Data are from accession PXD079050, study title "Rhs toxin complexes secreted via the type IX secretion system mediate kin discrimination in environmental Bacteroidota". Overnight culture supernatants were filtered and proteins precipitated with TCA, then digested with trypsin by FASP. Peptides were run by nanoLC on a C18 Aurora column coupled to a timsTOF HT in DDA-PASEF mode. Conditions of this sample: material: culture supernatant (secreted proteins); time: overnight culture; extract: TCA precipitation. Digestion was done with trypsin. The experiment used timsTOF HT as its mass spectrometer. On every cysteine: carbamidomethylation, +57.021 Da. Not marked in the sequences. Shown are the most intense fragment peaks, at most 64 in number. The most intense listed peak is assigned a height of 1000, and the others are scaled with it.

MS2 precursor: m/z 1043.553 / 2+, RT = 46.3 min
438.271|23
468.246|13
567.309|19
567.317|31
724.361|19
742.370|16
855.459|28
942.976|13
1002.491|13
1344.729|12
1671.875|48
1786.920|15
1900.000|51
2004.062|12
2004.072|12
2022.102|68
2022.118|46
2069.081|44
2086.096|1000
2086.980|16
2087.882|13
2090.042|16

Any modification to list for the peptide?
Yes, the peptide has oxidation on M9.

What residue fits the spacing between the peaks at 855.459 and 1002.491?
The spacing comes out at 147.032. That corresponds to methionine (M) with oxidation, residue mass 147.035.

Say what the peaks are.
| m/z | ion |
|---|---|
| 438.271 | y3 +YKK |
| 567.317 | y4 +E |
| 1344.729 | y10 |
| 1671.875 | y13 +AQQ |
| 1786.920 | y14 +D |
| 1900.000 | y15 +I |
| 742.370 | b7 |
| 855.459 | b8 +L |
| 1002.491 | b9 +M(ox) |
| 468.246 | b5-H2O |
| 724.361 | b7-H2O |
| 2086.096 | prec |

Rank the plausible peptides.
{"SVIDAQQLM(ox)YQLLEYKK": "near certain"}